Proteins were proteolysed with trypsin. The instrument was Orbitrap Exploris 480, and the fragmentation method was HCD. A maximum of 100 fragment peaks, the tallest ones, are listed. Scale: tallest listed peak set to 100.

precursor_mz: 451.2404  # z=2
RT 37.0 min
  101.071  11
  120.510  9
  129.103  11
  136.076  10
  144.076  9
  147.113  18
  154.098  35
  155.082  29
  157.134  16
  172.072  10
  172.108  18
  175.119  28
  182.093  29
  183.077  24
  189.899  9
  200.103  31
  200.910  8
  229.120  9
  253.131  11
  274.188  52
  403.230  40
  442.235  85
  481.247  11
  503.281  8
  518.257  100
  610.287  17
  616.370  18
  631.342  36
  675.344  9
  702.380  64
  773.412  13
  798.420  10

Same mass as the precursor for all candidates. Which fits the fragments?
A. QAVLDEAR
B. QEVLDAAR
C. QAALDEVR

C
In terms of matched b and y ions, the counts are 4 for A, 2 for B and 8 for C.

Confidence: 0.99
Annotation: a1 at 101.07; a2 at 172.11; y1 at 175.12; b2-H2O at 182.09; b2-NH3 at 183.08; b2 at 200.10; int LD at 229.12; b3-H2O at 253.13; y2 at 274.19; y3 at 403.23; prec-H2O(2+) at 442.24; y4 at 518.26; b6-H2O at 610.29; y5 at 631.34; y6 at 702.38; y7 at 773.41